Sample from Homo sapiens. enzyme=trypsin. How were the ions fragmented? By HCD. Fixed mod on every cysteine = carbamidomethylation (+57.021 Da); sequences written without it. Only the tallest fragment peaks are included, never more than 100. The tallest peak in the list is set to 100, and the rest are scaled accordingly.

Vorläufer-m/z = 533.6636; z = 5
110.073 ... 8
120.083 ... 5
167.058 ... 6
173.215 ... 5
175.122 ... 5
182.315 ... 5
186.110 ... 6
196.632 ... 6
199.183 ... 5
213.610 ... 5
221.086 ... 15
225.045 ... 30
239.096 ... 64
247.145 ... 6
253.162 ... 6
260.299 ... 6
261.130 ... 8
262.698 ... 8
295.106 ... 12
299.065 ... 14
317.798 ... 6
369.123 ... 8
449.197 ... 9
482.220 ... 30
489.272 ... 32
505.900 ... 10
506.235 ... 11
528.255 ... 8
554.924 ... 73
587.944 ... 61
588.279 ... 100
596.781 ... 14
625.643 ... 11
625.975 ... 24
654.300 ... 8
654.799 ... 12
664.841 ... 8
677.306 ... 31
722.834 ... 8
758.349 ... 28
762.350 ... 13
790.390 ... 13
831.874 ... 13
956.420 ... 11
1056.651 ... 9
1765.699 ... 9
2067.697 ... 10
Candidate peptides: {"M(ox)LMGLDLLVFAHDHVGHGQSEGER": "95%"}
Formula: C114H178N34O36S2
Theoretical neutral mass: 2663.2584 Da
Protein: Monoglyceride lipase (MGLL, Q99685)
Location: 64-87
Observed mass: 2663.282 Da
What each peak is: {"110.073": "immonium H", "120.083": "immonium F", "175.122": "y1+", "247.145": "internal VF", "261.130": "b2+", "449.197": "b4+", "482.220": "y13+++", "505.900": "y14+++", "506.235": "y14+++ isotope", "528.255": "y10++", "554.924": "y15+++", "587.944": "y16+++", "588.279": "y11-NH3++", "596.781": "y11++", "625.643": "y17+++", "625.975": "y17+++ isotope", "654.300": "y12++", "654.799": "y12++ isotope", "677.306": "b6+", "722.834": "y13++", "758.349": "y14++", "762.350": "y7+", "790.390": "b7+", "831.874": "y15++", "956.420": "y9+"}